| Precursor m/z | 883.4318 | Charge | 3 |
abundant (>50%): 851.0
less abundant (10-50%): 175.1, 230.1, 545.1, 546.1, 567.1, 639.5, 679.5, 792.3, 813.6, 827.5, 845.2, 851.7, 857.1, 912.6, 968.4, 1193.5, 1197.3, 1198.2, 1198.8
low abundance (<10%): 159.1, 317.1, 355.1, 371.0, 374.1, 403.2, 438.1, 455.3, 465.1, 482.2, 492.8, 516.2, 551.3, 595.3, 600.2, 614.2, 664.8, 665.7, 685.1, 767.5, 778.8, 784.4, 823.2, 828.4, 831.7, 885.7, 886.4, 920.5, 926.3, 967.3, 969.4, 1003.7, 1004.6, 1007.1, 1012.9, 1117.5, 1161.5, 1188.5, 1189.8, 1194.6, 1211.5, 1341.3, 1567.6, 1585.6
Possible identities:
- (+229.16)-SFSNYRPFEPQALGLS(+79.97)PSWR (confidence 95%)
Modifications: a TMT 6/10/11-plex tag on the N-terminus and phosphorylation on S16 | Formula: C116[13C]4H176N30[15N]O35P | Monoisotopic mass: 2647.2787 Da | Mass error: -1.9 ppm | Share of listed intensity explained: 42% | Protein: Selenide, water dikinase 2 (SEPHS2, Q99611) | Location: 31-50 | Organism: Homo sapiens | Neutral mass: 2647.274 Da
Marked peaks: Imm-W = 159.1 | y1 = 175.1 | b1 = 317.1 | b6++ = 492.8 | y4 = 545.1 | b3 = 551.3 | y5-H3PO4 = 614.2 | b9++ = 679.5 | y7-H3PO4 or y13++ = 784.4 | b11++ = 792.3 | b12++ = 827.5 | precursor-H3PO4+++ = 851.0 | b14++ = 912.6 | y9-H3PO4 = 968.4 | b16-H3PO4++ = 1003.7 | y19-H3PO4++ = 1117.5 | b19-H3PO4++ = 1188.5 | y11-H3PO4 = 1193.5 | y13 = 1567.6

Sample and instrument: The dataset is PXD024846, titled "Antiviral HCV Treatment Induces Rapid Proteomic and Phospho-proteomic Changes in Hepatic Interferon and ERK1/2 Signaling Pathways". Sample from Homo sapiens. Acquired on Orbitrap Fusion. Fragment masses are of low resolution, good to about 0.5 m/z.